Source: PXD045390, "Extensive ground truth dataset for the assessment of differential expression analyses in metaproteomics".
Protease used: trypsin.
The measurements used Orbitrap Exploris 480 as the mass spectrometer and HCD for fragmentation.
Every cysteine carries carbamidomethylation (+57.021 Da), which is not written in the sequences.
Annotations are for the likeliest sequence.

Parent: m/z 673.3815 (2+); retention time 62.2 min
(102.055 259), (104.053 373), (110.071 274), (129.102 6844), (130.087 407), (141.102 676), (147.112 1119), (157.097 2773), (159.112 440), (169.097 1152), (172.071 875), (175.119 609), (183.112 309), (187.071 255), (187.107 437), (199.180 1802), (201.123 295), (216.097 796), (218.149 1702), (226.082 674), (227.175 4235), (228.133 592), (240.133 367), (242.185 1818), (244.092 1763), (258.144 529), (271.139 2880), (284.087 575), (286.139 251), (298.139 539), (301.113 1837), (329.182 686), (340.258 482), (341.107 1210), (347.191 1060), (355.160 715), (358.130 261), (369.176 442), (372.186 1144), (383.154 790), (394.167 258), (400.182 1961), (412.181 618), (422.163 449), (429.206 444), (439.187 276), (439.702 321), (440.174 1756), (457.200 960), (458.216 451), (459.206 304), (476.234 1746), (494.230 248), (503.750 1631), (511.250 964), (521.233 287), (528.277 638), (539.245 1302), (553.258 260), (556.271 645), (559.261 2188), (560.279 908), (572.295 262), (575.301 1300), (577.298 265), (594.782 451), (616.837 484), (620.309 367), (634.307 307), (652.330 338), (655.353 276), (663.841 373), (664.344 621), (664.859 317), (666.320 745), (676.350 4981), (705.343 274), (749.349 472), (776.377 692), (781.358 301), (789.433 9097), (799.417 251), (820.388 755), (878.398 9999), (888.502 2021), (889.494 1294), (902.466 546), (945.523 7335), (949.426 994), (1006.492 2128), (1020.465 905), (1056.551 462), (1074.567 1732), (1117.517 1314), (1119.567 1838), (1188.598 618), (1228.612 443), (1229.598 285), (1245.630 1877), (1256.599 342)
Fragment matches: 175.119 -> y1+ +R | 666.320 -> y5+ | 878.398 -> y7+ +PD | 439.702 -> y7++ | 1006.492 -> y8+ +K | 503.750 -> y8++ | 1119.567 -> y9+ +I | 616.837 -> y10++ +L | 227.175 -> b2+ +IL | 340.258 -> b3+ +I | 199.180 -> a2+ | 664.859 -> p-NH3++ | 102.055 -> Imm-E
Proposed peptides:
1) ILIKPDNETFR [good, 90%]
Elemental formula: C61H100N16O18; Theoretical neutral mass: 1344.7402 Da; Matched intensity: 21%; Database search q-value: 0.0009; Order taken from the database: P5-D6, N7-F10
Probable co-eluting peptide: VGNEGVITVEEAK (2+, m/z 672.85): 147.112 -> y1+ | 157.097 -> b2+ | 218.149 -> y2+ | 271.139 -> b3+ | 347.191 -> y3+ | 400.182 -> b4+ | 457.200 -> b5+ | 476.234 -> y4+ | 556.271 -> b6+ | 575.301 -> y5+ | 676.350 -> y6+ | 789.433 -> y7+ | 888.502 -> y8+ | 945.523 -> y9+ | 1074.567 -> y10+ | 1245.630 -> y12+